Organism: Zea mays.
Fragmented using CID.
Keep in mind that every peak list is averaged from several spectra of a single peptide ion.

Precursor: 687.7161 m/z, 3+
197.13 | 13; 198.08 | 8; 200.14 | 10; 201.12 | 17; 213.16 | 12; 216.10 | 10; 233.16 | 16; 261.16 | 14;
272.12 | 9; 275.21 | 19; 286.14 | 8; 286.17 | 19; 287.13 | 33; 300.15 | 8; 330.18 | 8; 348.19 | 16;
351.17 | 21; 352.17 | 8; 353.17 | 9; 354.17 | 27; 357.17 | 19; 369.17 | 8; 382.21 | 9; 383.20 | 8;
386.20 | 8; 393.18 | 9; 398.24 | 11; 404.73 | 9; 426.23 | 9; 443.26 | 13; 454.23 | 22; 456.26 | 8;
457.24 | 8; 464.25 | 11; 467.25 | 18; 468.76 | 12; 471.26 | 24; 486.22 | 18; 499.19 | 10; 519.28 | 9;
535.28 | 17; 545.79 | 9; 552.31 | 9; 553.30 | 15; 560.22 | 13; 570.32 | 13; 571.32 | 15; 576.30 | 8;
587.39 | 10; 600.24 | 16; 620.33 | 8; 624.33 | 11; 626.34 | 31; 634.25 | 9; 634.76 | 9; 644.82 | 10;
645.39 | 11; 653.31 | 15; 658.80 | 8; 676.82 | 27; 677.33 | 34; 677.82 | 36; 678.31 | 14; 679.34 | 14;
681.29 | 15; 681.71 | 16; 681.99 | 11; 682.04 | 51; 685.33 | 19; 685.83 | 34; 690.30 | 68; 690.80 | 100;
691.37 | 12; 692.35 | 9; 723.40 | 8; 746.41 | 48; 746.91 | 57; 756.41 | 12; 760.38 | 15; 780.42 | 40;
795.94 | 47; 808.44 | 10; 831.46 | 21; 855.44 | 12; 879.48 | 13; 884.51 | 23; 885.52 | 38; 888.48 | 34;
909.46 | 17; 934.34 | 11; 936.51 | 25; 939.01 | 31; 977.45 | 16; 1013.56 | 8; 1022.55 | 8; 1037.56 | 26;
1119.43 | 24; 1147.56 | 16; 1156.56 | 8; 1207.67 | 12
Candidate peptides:
1) ALTNAVGNLGITGAYAEAVKK (firm)
PTMs: none
Calculated monoisotopic mass: 2060.1266 Da
Explained intensity: 38%
Residues whose order the peaks leave open: A1-L2, G7-L9, G10-I11, A16-V19
Peak assignments: y15++ 13C (746.91); prec-NH3+++ (682.04); y15++ (746.41); y16++ (795.94); y18++ (888.48); int TNA (287.13); y19++ (939.01); y19+++ (626.34); y10 (1037.56); y9 (936.51); b5 (471.26); b5-NH3 (454.23); y17++ (831.46); y2 (275.21); b3 (286.17); prec-H2O+++ (681.71); b6-NH3 (553.30); a5 (443.26); y8 (879.48); b6 (570.32); y12 (1207.67); y9++ (468.76); y6 (645.39); int NLGI (398.24); y7 (808.44); b6-H2O (552.31); y10++ (519.28); y7++ (404.73); b4-H2O (382.21); int AEA (272.12); int TGAY (393.18); int EAV (300.15); b4-NH3 (383.20); int TNAV (386.20)